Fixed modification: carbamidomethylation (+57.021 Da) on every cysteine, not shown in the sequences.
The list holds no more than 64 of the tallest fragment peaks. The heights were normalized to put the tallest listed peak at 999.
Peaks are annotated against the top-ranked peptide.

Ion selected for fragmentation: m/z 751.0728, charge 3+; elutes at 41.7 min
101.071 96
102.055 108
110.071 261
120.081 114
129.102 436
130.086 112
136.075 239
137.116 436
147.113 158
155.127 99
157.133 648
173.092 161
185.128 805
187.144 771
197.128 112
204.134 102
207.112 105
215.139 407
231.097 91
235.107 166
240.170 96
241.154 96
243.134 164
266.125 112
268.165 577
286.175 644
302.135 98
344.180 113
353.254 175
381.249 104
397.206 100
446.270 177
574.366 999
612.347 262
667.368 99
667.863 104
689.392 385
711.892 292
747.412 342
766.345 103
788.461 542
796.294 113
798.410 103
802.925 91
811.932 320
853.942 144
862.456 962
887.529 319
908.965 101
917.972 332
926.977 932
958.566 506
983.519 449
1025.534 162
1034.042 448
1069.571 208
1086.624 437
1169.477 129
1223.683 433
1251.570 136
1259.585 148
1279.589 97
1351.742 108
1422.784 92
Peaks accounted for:
- y1 +K, 147.113
- y5, 574.366
- y6 +D, 689.392
- y7 +V, 788.461
- y8 +V, 887.529
- y9 +A, 958.566
- y10 +Q, 1086.624
- y11 +H, 1223.683
- y11^2, 612.347
- y12 +Q, 1351.742
- y13 +A, 1422.784
- y13^2, 711.892
- y14^2 +A, 747.412
- y15^2 +E, 811.932
- y16^2 +T, 862.456
- y17^2 +E, 926.977
- y18^2 +L, 983.519
- y19^2 +T, 1034.042
- y20^2 +A, 1069.571
- b2 +LA, 185.128
- b3 +T, 286.175
- y1-H2O, 129.102
- y1-NH3, 130.086
- y12-H2O^2, 667.368
- y12-NH3^2, 667.863
- y15-H2O^2, 802.925
- y16-NH3^2, 853.942
- y17-H2O^2, 917.972
- y19-NH3^2, 1025.534
- b3-H2O, 268.165
- b4-H2O, 381.249
- a2, 157.133
- int(AT), 173.092
- int(TL-CO), 187.144
- int(TL-H2O), 197.128
- int(TL), 215.139
- int(ET), 231.097
- int(LE), 243.134
- int(QH), 266.125
- int(TEA), 302.135
- int(TLE), 344.180
- immonium Q, 101.071
- immonium E, 102.055
- immonium H, 110.071
Best match: LATLETEAAQHQAVVDGLTRK
ID confidence: very strong, 99%
Theoretical neutral mass: 2250.1968 Da
Explained intensity: 84%
Bonds covered: 17 of 20
From protein: Protein phosphatase 1 regulatory subunit 21 (PPP1R21, Q6ZMI0)
Protein positions: 144-164
Organism: Homo sapiens
Precursor neutral mass: 2250.197 Da
Order not shown by the fragments: G17-R20

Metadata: Species: Homo sapiens. Conditions of this sample: strain: HEK293; material: cells; extract: total proteome; method: SILAC labelling; fraction: 07. Digestion: trypsin. Note that fragmentation was by HCD.